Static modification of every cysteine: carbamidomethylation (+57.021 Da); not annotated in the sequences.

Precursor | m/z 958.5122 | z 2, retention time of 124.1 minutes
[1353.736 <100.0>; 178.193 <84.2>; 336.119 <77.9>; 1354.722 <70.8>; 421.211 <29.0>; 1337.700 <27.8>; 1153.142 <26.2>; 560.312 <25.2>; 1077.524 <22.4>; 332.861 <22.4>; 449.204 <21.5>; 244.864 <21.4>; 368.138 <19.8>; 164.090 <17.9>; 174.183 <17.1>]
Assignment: M[+15.9949]STLLLNLDFGEPPPKK
ID confidence: 0.60
Fragment annotation: 336.12 [b3+], 421.21 [a4+], 449.20 [b4+], 1337.70 [y12-NH3+], 1354.72 [y12+]

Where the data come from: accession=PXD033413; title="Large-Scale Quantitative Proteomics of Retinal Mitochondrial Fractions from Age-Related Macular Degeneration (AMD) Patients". The sample analysed here came from Homo sapiens. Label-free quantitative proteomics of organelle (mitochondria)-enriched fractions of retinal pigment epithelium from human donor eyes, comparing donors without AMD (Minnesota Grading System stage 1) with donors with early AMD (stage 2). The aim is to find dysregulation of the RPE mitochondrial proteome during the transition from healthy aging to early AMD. Recorded for this sample: material: retinal pigment epithelium, organelle-enriched fraction; clinical group: no AMD (Minnesota Grading System stage 1). The proteins underwent trypsin digestion. The data come from Orbitrap Fusion Lumos.